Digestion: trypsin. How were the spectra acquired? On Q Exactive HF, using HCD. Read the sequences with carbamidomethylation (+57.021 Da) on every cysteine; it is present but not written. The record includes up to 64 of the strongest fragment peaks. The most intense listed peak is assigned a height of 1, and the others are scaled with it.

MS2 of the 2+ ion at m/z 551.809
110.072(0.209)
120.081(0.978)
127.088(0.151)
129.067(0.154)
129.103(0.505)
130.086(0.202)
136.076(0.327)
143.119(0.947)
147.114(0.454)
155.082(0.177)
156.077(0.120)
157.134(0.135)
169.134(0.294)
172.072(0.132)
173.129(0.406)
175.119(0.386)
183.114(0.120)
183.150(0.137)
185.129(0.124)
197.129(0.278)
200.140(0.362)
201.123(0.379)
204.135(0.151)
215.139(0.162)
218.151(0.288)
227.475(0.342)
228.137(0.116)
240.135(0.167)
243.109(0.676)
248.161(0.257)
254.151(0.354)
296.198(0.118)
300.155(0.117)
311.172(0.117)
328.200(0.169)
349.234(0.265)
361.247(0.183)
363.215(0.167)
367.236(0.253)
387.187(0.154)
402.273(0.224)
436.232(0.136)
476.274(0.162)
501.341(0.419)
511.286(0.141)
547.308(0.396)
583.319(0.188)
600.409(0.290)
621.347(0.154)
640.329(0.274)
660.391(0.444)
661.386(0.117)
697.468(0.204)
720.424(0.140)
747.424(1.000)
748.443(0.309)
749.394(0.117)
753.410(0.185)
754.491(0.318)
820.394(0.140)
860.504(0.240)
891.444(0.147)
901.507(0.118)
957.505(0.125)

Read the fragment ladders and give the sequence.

Precursor m/z 551.809 at 2+ works out to 1101.603 Da neutral mass.

y ions read from the C-terminal end; the starting point is water plus a proton (19.018):
y1 147.114: +128.096 = K
y2 248.161: +101.047 = T
y3 361.247: +113.086 = L/I
y4 476.274: +115.027 = D
y5 547.308: +71.034 = A
y6 660.391: +113.083 = L/I
y7 747.424: +87.033 = S
y8 860.504: +113.080 = L/I
End of the y ladder to MH+: 242.11 = possibly E + L/I, or N + Q

b fragments, read from the N-terminus, starting with one proton (1.007):
b? 129.067: +128.060 = possibly Q, or A + G
b? 243.109: +114.042 = N

Partial sequence: [gap 128.060]NLSLADLTK. L stands for leucine or isoleucine, which have the same mass.

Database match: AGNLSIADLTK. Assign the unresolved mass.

The gap of 128.060 is AG, calculated 128.059.
Calculated mass 1101.603 Da; observed 1101.603 Da.

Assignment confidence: 0.99
Ion assignments:
- y1 +K, 147.114
- y2 +T, 248.161
- y3 +L, 361.247
- y4 +D, 476.274
- y5 +A, 547.308
- y6 +I, 660.391
- y7 +S, 747.424
- y8 +L, 860.504
- b2 +AG, 129.067
- b3 +N, 243.109
- y1-H2O, 129.103
- y1-NH3, 130.086
- internal IAD, 300.155
- internal SIAD, 387.187